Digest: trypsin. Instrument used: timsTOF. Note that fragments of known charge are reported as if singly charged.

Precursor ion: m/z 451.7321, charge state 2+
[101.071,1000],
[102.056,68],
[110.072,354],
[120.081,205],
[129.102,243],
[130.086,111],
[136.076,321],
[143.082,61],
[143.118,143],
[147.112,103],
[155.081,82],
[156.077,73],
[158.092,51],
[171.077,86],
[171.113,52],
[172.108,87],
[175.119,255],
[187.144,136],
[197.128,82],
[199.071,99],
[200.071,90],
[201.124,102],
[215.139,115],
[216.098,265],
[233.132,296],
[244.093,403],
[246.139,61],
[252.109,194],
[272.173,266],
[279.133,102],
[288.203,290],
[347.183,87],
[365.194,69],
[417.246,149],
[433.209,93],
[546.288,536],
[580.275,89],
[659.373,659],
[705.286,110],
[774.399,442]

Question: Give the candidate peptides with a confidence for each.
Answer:
#1 (+57.02)-ADIEEIR (85%)
#2 none of these (15%)

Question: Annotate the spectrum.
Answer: 101.071: a1; 102.056: immonium E; 158.092: y1-NH3; 175.119: y1; 216.098: a2; 244.093: b2; 288.203: y2; 417.246: y3; 546.288: y4; 659.373: y5; 774.399: y6

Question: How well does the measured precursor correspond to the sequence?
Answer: The theoretical value, m/z 451.7325, yields a relative error of -1.0 ppm.